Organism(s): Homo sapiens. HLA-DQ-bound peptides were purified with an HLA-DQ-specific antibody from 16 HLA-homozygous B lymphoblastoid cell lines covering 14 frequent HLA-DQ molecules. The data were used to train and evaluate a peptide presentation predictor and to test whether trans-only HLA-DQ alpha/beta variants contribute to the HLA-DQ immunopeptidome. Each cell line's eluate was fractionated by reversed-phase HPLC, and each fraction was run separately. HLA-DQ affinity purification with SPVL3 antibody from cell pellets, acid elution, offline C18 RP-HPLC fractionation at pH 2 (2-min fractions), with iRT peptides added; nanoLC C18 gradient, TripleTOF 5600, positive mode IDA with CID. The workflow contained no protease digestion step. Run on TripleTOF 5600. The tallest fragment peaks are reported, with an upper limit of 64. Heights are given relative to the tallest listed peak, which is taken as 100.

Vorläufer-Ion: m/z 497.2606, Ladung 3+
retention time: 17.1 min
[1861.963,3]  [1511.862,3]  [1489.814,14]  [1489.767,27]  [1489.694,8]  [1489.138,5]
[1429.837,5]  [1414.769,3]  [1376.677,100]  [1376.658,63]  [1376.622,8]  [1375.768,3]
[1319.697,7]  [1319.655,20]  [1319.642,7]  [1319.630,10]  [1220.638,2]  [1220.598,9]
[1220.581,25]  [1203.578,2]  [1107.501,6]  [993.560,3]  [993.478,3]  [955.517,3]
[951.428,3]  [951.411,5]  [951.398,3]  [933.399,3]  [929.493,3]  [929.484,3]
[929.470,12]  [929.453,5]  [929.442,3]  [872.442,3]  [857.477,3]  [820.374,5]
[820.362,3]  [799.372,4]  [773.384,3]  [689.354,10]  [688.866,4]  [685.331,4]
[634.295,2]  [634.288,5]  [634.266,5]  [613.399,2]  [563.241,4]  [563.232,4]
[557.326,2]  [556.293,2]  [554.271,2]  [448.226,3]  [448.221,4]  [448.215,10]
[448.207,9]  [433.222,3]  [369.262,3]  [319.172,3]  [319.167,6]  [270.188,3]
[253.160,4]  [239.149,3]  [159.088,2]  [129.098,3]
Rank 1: IGVIRMWADEGSR (0.90); else LGVIRMWADEGSR (0.10)
Leucine and isoleucine cannot be told apart here.
PTMs: none; Error: +6.2 ppm; Matched intensity: 43%; Observed mass: 1488.760 Da
Fragment assignments, taking the likeliest candidate:
m/z 319.172: y3
m/z 448.215: y4
m/z 563.241: y5
m/z 634.288: y6
m/z 820.362: y7
m/z 951.398: y8
m/z 1107.501: y9
m/z 1220.581: y10
m/z 1319.655: y11
m/z 1376.677: y12
m/z 270.188: b3
m/z 933.399: y8-H2O
m/z 1203.578: y10-NH3
m/z 1489.767: precursor
m/z 369.262: internal VIR